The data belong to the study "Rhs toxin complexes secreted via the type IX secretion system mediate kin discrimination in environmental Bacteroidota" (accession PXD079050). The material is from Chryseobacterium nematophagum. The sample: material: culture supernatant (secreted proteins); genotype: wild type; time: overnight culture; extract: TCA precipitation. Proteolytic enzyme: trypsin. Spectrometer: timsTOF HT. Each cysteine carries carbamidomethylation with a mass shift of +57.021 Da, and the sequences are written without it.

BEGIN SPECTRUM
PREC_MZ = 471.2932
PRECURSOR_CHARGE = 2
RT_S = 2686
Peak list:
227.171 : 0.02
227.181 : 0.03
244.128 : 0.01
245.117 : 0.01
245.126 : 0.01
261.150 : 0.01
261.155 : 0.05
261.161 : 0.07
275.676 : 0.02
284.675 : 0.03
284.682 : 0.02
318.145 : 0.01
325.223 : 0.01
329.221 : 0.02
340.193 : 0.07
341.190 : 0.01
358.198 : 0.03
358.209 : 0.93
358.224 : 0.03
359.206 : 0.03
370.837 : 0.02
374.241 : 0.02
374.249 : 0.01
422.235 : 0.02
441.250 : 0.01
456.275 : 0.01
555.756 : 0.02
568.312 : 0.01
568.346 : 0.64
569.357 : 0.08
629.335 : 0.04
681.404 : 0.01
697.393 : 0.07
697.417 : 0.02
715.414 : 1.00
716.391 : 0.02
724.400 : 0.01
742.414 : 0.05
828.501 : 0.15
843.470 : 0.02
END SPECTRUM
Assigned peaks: y2 +NK 261.155 | y3 +P 358.209 | y5 +PI 568.346 | y5(2+) 284.675 | y6 +F 715.414 | y7 +L 828.501 | b3 +LLF 374.241 | y2-NH3 244.128 | int(LF) 261.161
Best candidate: LLFPIPNK, probability 99%
Elemental formula: C47H76N10O10
Share of listed intensity explained: 79%
Backbone bonds with an ion: 5 of 7
Measured neutral mass: 940.572 Da